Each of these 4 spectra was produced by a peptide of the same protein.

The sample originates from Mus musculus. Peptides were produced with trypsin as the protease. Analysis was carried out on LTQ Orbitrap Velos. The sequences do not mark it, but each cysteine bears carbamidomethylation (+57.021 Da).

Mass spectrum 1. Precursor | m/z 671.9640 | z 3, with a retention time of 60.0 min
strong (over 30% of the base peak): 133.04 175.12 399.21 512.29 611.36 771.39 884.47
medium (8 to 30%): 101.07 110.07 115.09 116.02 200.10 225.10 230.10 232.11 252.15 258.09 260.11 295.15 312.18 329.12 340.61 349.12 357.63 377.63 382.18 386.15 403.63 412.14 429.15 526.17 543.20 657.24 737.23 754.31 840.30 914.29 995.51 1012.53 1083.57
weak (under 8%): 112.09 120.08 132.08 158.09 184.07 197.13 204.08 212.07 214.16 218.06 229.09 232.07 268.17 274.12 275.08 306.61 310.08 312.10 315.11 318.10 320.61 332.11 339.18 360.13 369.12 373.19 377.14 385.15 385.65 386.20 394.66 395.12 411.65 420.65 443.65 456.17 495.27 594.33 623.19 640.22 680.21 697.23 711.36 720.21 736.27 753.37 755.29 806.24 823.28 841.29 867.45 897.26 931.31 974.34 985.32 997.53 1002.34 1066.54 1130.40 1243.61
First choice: PCGNNNGGCAQICVLSHR (confidence 0.99)
Peak identities:
175.12: y1
312.18: y2
399.21: y3
512.29: y4
611.36: y5
771.39: y6
386.20: y6^2
884.47: y7
1012.53: y8
1083.57: y9
1243.61: y10
258.09: b2
315.11: b3
429.15: b4
543.20: b5
657.24: b6
931.31: b9
1002.34: b10
1130.40: b11
158.09: y1-NH3
295.15: y2-NH3
382.18: y3-NH3
495.27: y4-NH3
594.33: y5-NH3
867.45: y7-NH3
995.51: y8-NH3
1066.54: y9-NH3
526.17: b5-NH3
640.22: b6-NH3
697.23: b7-NH3
914.29: b9-NH3
985.32: b10-NH3
230.10: a2
200.10: int AQ
204.08: int CA-CO
218.06: int CG
225.10: int SH
229.09: int NN
232.07: int CA
232.11: int CV-CO
260.11: int CV
274.12: int IC
275.08: int GGC
360.13: int CAQ
373.19: int ICV
101.07: imm Q
110.07: imm H
112.09: imm R-NH3
133.04: imm C(cam)

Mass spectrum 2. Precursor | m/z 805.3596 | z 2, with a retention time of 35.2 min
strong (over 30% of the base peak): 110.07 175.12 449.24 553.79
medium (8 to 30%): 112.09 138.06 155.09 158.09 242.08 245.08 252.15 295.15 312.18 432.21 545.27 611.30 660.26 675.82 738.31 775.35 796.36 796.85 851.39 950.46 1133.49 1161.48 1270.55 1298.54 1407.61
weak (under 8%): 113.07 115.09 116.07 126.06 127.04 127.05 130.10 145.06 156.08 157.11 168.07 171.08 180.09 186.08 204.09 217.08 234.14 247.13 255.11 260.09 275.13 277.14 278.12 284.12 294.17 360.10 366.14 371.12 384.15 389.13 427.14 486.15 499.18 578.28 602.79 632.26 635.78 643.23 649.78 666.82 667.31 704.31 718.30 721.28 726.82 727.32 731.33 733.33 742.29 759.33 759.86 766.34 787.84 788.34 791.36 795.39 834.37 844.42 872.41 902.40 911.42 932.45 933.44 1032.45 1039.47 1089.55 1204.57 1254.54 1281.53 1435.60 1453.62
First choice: GSDEDRVLCEHHR (confidence 0.99)
Peak identities:
175.12: y1
312.18: y2
449.24: y3
578.28: y4
738.31: y5
851.39: y6
950.46: y7
553.79: y8^2
611.30: y9^2
675.82: y10^2
733.33: y11^2
145.06: b2
260.09: b3
389.13: b4
660.26: b6
759.33: b7
872.41: b8
1032.45: b9
1161.48: b10
1298.54: b11
649.78: b11^2
1435.60: b12
718.30: b12^2
157.11: y1-H2O
158.09: y1-NH3
294.17: y2-H2O
295.15: y2-NH3
432.21: y3-NH3
721.28: y5-NH3
834.37: y6-NH3
932.45: y7-H2O
933.44: y7-NH3
545.27: y8-NH3^2
1204.57: y9-NH3
602.79: y9-NH3^2
666.82: y10-H2O^2
667.31: y10-NH3^2
127.05: b2-H2O
242.08: b3-H2O
371.12: b4-H2O
486.15: b5-H2O
643.23: b6-NH3
742.29: b7-NH3
632.26: a6
731.33: a7
844.42: a8
1133.49: a10
1270.55: a11
1407.61: a12
796.36: parent-H2O^2
796.85: parent-NH3^2
217.08: int DE-CO
245.08: int DE
247.13: int HH-CO
275.13: int HH
360.10: int DED
427.14: int CEH
110.07: imm H
112.09: imm R-NH3

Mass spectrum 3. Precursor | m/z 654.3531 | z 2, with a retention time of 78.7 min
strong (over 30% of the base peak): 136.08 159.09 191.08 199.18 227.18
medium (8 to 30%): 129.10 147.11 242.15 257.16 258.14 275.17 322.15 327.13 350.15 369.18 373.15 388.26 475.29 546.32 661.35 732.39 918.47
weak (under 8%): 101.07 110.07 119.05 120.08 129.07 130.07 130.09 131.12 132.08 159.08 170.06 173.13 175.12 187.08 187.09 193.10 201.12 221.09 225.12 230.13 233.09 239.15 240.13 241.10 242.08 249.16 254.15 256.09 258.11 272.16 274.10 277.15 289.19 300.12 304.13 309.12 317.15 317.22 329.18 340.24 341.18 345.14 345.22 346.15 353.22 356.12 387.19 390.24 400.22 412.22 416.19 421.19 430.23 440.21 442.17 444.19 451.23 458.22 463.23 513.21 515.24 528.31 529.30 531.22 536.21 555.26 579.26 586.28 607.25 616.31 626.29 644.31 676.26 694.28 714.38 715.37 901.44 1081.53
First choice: LLYWADASLQK (confidence 0.99)
Peak identities:
147.11: y1
275.17: y2
388.26: y3
475.29: y4
546.32: y5
661.35: y6
732.39: y7
918.47: y8
1081.53: y9
227.18: b2
390.24: b3
129.10: y1-H2O
130.09: y1-NH3
257.16: y2-H2O
258.14: y2-NH3
528.31: y5-H2O
529.30: y5-NH3
714.38: y7-H2O
715.37: y7-NH3
901.44: y8-NH3
451.23: y8-NH3^2
199.18: a2
159.08: int AS
173.13: int SL-CO
201.12: int SL
242.15: int LQ
256.09: int DAS-H2O
258.11: int ADA
274.10: int DAS
322.15: int YW-CO
329.18: int SLQ
345.14: int ADAS
350.15: int YW
373.15: int WAD
387.19: int DASL
400.22: int ASLQ
421.19: int YWA
444.19: int WADA
463.23: int LYW
536.21: int YWAD
101.07: imm Q
136.08: imm Y
159.09: imm W

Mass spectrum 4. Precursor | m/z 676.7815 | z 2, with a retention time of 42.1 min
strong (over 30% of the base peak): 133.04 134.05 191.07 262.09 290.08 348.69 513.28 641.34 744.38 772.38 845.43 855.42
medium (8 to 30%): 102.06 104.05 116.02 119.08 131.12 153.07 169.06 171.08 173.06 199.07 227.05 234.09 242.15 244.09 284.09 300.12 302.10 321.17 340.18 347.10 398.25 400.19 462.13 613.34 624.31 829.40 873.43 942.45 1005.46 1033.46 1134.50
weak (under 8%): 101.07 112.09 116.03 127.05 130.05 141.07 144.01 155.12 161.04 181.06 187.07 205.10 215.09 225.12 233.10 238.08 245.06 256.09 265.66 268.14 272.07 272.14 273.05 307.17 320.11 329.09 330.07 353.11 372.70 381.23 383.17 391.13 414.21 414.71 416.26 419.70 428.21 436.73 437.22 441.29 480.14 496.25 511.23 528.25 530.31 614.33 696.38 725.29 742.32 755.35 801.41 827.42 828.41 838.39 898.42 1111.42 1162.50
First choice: LQRDQMTCEGD (confidence 0.99)
Peak identities:
134.05: y1
191.07: y2
320.11: y3
480.14: y4
1111.42: y9
242.15: b2
398.25: b3
513.28: b4
641.34: b5
321.17: b5^2
772.38: b6
873.43: b7
437.22: b7^2
1033.46: b8
1162.50: b9
116.03: y1-H2O
173.06: y2-H2O
302.10: y3-H2O
462.13: y4-H2O
225.12: b2-NH3
381.23: b3-NH3
496.25: b4-NH3
624.31: b5-NH3
755.35: b6-NH3
855.42: b7-H2O
428.21: b7-H2O^2
613.34: a5
744.38: a6
845.43: a7
1005.46: a8
1134.50: a9
329.09: int CEG-H2O
347.10: int CEG
391.13: int TCE
400.19: int QRD
528.25: int QRDQ
101.07: imm Q
102.06: imm E
104.05: imm M
112.09: imm R-NH3
133.04: imm C(cam)

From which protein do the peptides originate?
Low-density lipoprotein receptor-related protein 2 (Lrp2, A2ARV4).